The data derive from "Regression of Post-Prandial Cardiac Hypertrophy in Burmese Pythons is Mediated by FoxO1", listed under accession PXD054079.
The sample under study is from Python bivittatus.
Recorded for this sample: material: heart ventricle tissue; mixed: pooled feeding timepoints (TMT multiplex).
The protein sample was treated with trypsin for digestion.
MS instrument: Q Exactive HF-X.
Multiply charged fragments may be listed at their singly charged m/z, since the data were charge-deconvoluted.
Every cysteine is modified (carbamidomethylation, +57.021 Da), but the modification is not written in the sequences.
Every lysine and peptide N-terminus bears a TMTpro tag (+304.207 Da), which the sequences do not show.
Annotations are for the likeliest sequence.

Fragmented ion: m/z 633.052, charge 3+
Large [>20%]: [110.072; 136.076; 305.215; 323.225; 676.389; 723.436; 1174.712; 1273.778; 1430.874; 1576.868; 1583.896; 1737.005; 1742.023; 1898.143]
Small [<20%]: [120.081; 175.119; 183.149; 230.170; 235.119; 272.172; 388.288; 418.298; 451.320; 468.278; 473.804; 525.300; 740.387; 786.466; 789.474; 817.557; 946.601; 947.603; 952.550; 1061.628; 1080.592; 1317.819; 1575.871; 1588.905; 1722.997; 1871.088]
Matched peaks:
m/z 175.119: y1 +R
m/z 272.172: y2 +P
m/z 817.557: y4 +IK
m/z 946.601: y5 +E
m/z 473.804: y5²⁺
m/z 1061.628: y6 +D
m/z 1174.712: y7 +L
m/z 1273.778: y8 +V
m/z 468.278: b1 +Y
m/z 525.300: b2 +G
m/z 723.436: b4 +VV
m/z 1080.592: b7 +LDE
m/z 136.076: Imm-Y
m/z 305.215: tag ion
Sequence: YGVVLDEIKPR [99%]
PTMs: only the fixed ones; Calculated monoisotopic mass: 1896.1330 Da; Explained intensity: 26%; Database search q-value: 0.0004; Organism: Python bivittatus; Residues the ladder does not order: I8-K9